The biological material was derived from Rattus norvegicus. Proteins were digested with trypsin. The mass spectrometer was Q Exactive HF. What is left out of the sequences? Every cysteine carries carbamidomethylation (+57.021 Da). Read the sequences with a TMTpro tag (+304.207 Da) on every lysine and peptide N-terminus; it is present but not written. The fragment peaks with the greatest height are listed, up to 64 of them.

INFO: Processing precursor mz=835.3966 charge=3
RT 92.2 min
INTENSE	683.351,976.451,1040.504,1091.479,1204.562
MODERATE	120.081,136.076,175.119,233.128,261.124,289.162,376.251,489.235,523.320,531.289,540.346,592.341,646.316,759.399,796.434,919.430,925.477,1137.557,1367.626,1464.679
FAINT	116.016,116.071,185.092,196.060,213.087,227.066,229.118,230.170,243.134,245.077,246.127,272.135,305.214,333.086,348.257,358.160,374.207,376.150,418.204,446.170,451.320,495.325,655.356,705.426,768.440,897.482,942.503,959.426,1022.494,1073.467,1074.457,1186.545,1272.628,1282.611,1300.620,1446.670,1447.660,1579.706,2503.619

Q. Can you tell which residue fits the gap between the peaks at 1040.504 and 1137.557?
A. Between the peaks lies a gap of 97.053, matching proline (P), for which the residue mass is 97.053.

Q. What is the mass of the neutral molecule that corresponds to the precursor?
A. 2503.168 Da, where the mass equals 3 times (m/z − 1.00728).

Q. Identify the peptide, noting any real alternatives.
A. AFCLEDPYLN[Deamidated]GCLDLENR, very strong, 99%

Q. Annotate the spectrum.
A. 120.081 is imm. F; 136.076 is imm. Y; 175.119 is y1; 185.092 is internal DP-CO; 213.087 is internal DP; 227.066 is internal ED-H2O; 229.118 is internal LN[Deamidated]; 233.128 is internal PY-CO; 243.134 is internal LE; 245.077 is internal ED; 261.124 is internal PY; 272.135 is y2-NH3; 289.162 is y2; 305.214 is cleaved tag; 333.086 is internal N[Deamidated]GC; 348.257 is a1; 358.160 is internal LED; 374.207 is internal PYL; 376.150 is internal DPY; 376.251 is b1; 418.204 is y3; 446.170 is internal LN[Deamidated]GC; 489.235 is internal DPYL; 495.325 is a2; 523.320 is b2; 531.289 is y4; 646.316 is y5; 655.356 is a3; 683.351 is b3; 759.399 is y6; 768.440 is a4; 796.434 is b4; 897.482 is a5; 919.430 is y7; 925.477 is b5; 959.426 is y8-NH3; 976.451 is y8; 1022.494 is b6-H2O; 1040.504 is b6; 1073.467 is y9-H2O; 1074.457 is y9-NH3; 1091.479 is y9; 1137.557 is b7; 1186.545 is y10-H2O; 1204.562 is y10; 1272.628 is a8; 1282.611 is b8-H2O; 1300.620 is b8; 1367.626 is y11; 1446.670 is y12-H2O; 1447.660 is y12-NH3; 1464.679 is y12; 1579.706 is y13

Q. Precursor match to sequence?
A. The calculated m/z is 835.3967, so the error is -0.2 ppm.

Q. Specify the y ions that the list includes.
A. y1, y2, y3, y4, y5, y6, y7, y8, y9, y10, y11, y12 and y13.

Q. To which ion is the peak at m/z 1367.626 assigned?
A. Ion: y11. m/z: 1367.626. Corresponds to the last 11 residues (YLNGCLDLENR), charge 1+.

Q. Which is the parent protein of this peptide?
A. NACHT and WD repeat domain containing 2 (Nwd2, A0A0G2JZT1), residues 786 to 803.